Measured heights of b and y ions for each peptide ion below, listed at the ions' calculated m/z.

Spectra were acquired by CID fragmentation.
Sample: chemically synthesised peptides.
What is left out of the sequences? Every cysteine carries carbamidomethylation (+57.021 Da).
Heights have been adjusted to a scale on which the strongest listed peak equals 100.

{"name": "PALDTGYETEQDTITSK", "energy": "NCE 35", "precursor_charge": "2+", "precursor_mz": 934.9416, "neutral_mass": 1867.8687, "data": [[282.181, 6, "b_3"], [335.193, 34, "y_3"], [397.208, 57, "b_4"], [448.277, 13, "y_4"], [498.256, 12, "b_5"], [549.324, 40, "y_5"], [555.277, 10, "b_6"], [664.351, 26, "y_6"], [686.317, 1, "y_12++"], [718.341, 23, "b_7"], [736.841, 7, "y_13++"], [792.410, 38, "y_7"], [794.355, 2, "y_14++"], [847.383, 38, "b_8"], [850.897, 22, "y_15++"], [886.415, 5, "y_16++"], [921.452, 34, "y_8"], [948.431, 8, "b_9"], [1022.500, 99, "y_9"], [1077.474, 16, "b_10"], [1151.543, 100, "y_10"], [1205.532, 13, "b_11"], [1314.606, 57, "y_11"], [1320.559, 37, "b_12"], [1371.627, 90, "y_12"], [1421.607, 9, "b_13"], [1472.675, 79, "y_13"], [1534.691, 20, "b_14"], [1587.702, 43, "y_14"], [1635.738, 8, "b_15"], [1700.786, 13, "y_15"], [1722.771, 2, "b_16"], [1771.823, 2, "y_16"]]}

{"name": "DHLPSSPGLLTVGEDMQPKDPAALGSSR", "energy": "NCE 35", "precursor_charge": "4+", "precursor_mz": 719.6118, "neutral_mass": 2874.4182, "data": [[253.093, 2, "b_2"], [366.177, 5, "b_3"], [406.204, 7, "y_4"], [452.730, 4, "b_9++"], [501.272, 1, "y_10++"], [509.272, 8, "b_10++"], [519.289, 3, "y_5"], [549.799, 8, "y_11++"], [550.262, 8, "b_5"], [559.796, 10, "b_11++"], [586.621, 4, "y_17+++"], [590.326, 2, "y_6"], [609.330, 12, "b_12++"], [613.828, 4, "y_12++"], [620.304, 3, "y_18+++"], [637.294, 2, "b_6"], [637.841, 10, "b_13++"], [657.998, 7, "y_19+++"], [661.363, 1, "y_7"], [668.335, 1, "b_19+++"], [679.348, 8, "y_13++"], [695.693, 2, "y_20+++"], [702.362, 7, "b_14++"], [706.677, 7, "b_20+++"], [736.862, 4, "y_14++"], [739.028, 3, "b_21+++"], [747.051, 5, "y_22+++"], [758.416, 3, "y_8"], [759.875, 2, "b_15++"], [762.707, 4, "b_22+++"], [776.062, 1, "y_23+++"], [786.386, 9, "b_23+++"], [791.368, 3, "b_8"], [801.383, 15, "y_15++"], [824.081, 15, "b_24+++"], [825.396, 6, "b_16++"], [829.894, 100, "y_16++"], [837.423, 2, "y_25+++"], [843.088, 4, "b_25+++"], [872.099, 2, "b_26+++"], [873.442, 3, "y_9"], [875.118, 3, "y_26+++"], [879.428, 24, "y_17++"], [889.425, 11, "b_17++"], [901.109, 2, "b_27+++"], [904.452, 6, "b_9"], [920.804, 1, "y_27+++"], [929.952, 28, "y_18++"], [937.951, 1, "b_18++"], [986.494, 5, "y_19++"], [1017.536, 3, "b_10"], [1059.512, 3, "b_20++"], [1143.557, 1, "b_22++"], [1179.076, 4, "b_23++"]]}

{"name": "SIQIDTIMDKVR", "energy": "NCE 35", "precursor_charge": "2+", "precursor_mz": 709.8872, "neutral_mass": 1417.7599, "data": [[274.187, 4, "y_2"], [329.182, 27, "b_3"], [402.282, 35, "y_3"], [431.744, 4, "y_7++"], [442.266, 6, "b_4"], [489.258, 2, "y_8++"], [517.309, 17, "y_4"], [545.800, 15, "y_9++"], [557.293, 9, "b_5"], [573.297, 2, "b_10++"], [609.829, 87, "y_10++"], [648.350, 41, "y_5"], [658.341, 7, "b_6"], [666.371, 13, "y_11++"], [761.434, 22, "y_6"], [771.425, 6, "b_7"], [862.482, 66, "y_7"], [902.465, 2, "b_8"], [977.508, 100, "y_8"], [1017.492, 4, "b_9"], [1090.593, 60, "y_9"], [1218.651, 16, "y_10"], [1244.656, 9, "b_11"]]}

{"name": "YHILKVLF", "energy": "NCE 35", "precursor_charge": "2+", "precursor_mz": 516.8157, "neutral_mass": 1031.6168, "data": [[166.086, 14, "y_1"], [279.170, 13, "y_2"], [301.130, 100, "b_2"], [378.239, 2, "y_3"], [414.214, 43, "b_3"], [434.276, 76, "b_7++"], [435.284, 62, "y_7++"], [506.334, 11, "y_4"], [527.298, 9, "b_4"], [619.418, 38, "y_5"], [655.393, 8, "b_5"], [732.502, 94, "y_6"], [754.461, 19, "b_6"], [867.545, 20, "b_7"], [869.561, 1, "y_7"]]}

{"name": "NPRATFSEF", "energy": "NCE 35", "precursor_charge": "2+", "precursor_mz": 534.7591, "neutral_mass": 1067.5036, "data": [[166.086, 23, "y_1"], [212.103, 1, "b_2"], [295.129, 12, "y_2"], [368.204, 11, "b_3"], [382.161, 26, "y_3"], [387.698, 5, "b_7++"], [429.211, 6, "y_7++"], [439.241, 12, "b_4"], [452.220, 100, "b_8++"], [477.738, 21, "y_8++"], [540.289, 9, "b_5"], [630.277, 7, "y_5"], [687.357, 69, "b_6"], [701.314, 7, "y_6"], [774.389, 35, "b_7"], [857.415, 4, "y_7"], [903.432, 94, "b_8"]]}

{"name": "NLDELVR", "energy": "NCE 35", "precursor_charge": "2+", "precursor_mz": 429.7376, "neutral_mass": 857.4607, "data": [[175.119, 5, "y_1"], [228.134, 33, "b_2"], [274.187, 5, "y_2"], [343.161, 3, "b_3"], [372.716, 4, "y_6++"], [387.271, 5, "y_3"], [472.204, 3, "b_4"], [516.314, 9, "y_4"], [585.288, 3, "b_5"], [631.341, 100, "y_5"], [684.356, 4, "b_6"], [744.425, 1, "y_6"]]}

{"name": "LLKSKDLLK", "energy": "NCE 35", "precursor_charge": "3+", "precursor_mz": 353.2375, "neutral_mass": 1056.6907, "data": [[147.113, 9, "y_1"], [227.175, 16, "b_2"], [244.658, 3, "y_4++"], [260.197, 5, "y_2"], [285.702, 7, "b_5++"], [343.216, 16, "b_6++"], [373.281, 12, "y_3"], [399.758, 4, "b_7++"], [416.269, 94, "y_7++"], [442.302, 9, "b_4"], [456.300, 11, "b_8++"], [472.811, 100, "y_8++"], [488.308, 11, "y_4"], [570.397, 3, "b_5"], [685.424, 11, "b_6"], [703.435, 12, "y_6"], [798.508, 3, "b_7"]]}

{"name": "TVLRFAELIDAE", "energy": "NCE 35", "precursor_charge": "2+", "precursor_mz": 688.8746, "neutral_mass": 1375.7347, "data": [[219.098, 4, "y_2"], [334.124, 27, "y_3"], [447.209, 11, "y_4"], [465.774, 5, "b_8++"], [470.309, 5, "b_4"], [522.316, 17, "b_9++"], [532.275, 2, "y_9++"], [560.293, 12, "y_5"], [579.830, 17, "b_10++"], [588.817, 5, "y_10++"], [615.348, 47, "b_11++"], [617.377, 9, "b_5"], [638.351, 3, "y_11++"], [760.372, 2, "y_7"], [817.457, 17, "b_7"], [907.441, 3, "y_8"], [930.541, 31, "b_8"], [1043.625, 100, "b_9"], [1063.542, 1, "y_9"], [1158.652, 14, "b_10"], [1176.626, 2, "y_10"], [1229.689, 5, "b_11"]]}

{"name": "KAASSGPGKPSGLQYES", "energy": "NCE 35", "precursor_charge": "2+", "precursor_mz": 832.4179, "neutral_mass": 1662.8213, "data": [[271.176, 2, "b_3"], [358.208, 3, "b_4"], [398.156, 2, "y_3"], [445.241, 5, "b_5"], [502.262, 11, "b_6"], [526.214, 4, "y_4"], [569.814, 2, "b_13++"], [599.315, 2, "b_7"], [633.844, 17, "b_14++"], [639.298, 2, "y_5"], [656.336, 7, "b_8"], [697.333, 5, "y_14++"], [715.375, 35, "b_15++"], [732.852, 1, "y_15++"], [768.370, 2, "y_16++"], [779.897, 100, "b_16++"], [783.352, 2, "y_7"], [784.431, 88, "b_9"], [880.405, 69, "y_8"], [881.484, 20, "b_10"], [968.516, 7, "b_11"], [1008.500, 5, "y_9"], [1025.537, 4, "b_12"], [1065.521, 2, "y_10"], [1138.621, 22, "b_13"], [1162.574, 19, "y_11"], [1219.595, 15, "y_12"], [1266.680, 10, "b_14"], [1306.627, 8, "y_13"], [1393.659, 8, "y_14"], [1464.697, 6, "y_15"], [1535.734, 5, "y_16"]]}